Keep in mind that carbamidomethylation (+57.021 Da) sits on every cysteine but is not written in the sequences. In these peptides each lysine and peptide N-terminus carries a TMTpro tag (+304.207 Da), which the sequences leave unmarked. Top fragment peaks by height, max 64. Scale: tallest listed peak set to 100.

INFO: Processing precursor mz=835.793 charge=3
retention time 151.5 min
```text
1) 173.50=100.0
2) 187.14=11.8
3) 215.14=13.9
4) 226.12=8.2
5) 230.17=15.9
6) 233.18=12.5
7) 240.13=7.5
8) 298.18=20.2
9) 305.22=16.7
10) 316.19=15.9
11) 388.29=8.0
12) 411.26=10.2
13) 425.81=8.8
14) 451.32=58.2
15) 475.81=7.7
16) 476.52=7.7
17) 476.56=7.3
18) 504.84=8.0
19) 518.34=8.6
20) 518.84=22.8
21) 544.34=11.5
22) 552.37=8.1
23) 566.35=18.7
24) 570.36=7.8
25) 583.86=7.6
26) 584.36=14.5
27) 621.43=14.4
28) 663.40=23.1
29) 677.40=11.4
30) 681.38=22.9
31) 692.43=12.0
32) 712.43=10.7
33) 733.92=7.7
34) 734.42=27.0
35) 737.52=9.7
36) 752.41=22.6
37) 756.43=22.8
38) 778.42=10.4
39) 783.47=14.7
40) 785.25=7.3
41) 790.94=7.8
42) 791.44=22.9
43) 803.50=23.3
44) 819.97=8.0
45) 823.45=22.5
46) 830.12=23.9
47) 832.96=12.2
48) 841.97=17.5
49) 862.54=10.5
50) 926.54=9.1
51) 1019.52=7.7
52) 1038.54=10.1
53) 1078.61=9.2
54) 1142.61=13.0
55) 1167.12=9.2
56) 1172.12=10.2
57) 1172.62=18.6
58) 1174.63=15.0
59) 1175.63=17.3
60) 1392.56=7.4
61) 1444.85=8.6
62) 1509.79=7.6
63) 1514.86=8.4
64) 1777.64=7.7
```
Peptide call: KLGEMWNNTAADDK
Confidence in the match: 0.99
Next best: none
Modified residues: only the fixed ones
Theoretical neutral mass: 2504.3515 Da
Intensity explained: 36%
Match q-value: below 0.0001
Neutral mass: 2504.357 Da
Residues whose order the peaks leave open: G3-E4
Fragment ions: 451.32 (y1) | 566.35 (y2) | 681.38 (y3) | 752.41 (y4) | 823.45 (y5) | 1038.54 (y7) | 737.52 (b1) | 425.81 (b2(2+)) | 518.84 (b4(2+)) | 584.36 (b5(2+)) | 677.40 (b6(2+)) | 734.42 (b7(2+)) | 791.44 (b8(2+)) | 841.97 (b9(2+)) | 832.96 (b9-18(2+)) | 1019.52 (b13-17(2+)) | 830.12 (p-17(3+)) | 305.22 (tag ion)
Further peaks fit a co-eluting peptide: APAPAAPAAAEPQAEAPAAAASSEQSVAVK, 4+, precursor 835.20. Ions: 544.34 (b3) | 621.43 (y3) | 712.43 (b5) | 783.47 (b6)

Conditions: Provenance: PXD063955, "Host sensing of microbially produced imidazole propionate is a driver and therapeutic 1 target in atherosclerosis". Sample origin: Mus musculus. The peptides come from proteins digested with trypsin. Measured on Orbitrap Fusion (HCD).